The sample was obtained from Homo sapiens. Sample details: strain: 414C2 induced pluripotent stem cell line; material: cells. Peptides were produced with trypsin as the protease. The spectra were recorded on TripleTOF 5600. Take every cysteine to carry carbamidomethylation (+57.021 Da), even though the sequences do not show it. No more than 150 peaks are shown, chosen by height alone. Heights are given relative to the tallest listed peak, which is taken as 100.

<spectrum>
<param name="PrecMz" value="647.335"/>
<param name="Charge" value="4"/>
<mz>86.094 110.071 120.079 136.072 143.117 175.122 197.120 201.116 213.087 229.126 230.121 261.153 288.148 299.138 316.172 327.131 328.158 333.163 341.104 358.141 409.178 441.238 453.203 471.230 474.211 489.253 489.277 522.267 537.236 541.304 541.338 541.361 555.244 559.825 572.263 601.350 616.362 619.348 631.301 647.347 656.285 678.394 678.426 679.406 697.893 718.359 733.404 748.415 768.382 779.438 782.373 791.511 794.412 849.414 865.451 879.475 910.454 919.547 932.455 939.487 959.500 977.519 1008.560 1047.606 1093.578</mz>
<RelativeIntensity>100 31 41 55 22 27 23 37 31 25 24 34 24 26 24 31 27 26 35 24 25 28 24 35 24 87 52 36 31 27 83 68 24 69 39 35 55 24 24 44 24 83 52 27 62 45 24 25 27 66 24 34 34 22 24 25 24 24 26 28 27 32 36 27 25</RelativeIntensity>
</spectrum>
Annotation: 86.094 L/I immonium, 110.071 H immonium, 175.122 y1, 229.126 y2-NH3, 341.104 b3-NH3, 358.141 b3, 453.203 b4-H2O, 541.338 y5, 555.244 b5-NH3, 559.825 y10²⁺, 572.263 b5, 616.362 y11²⁺, 678.394 y6, 697.893 y12²⁺, 779.438 y13²⁺, 782.373 b7-H2O, 919.547 y8, 1047.606 y9
Interpretation: QDNLTIDTQYYLAQQIHPVVAR [confident]
Calculated monoisotopic mass: 2585.3238 Da
Matched intensity: 35%
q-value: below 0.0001
Observed mass: 2585.311 Da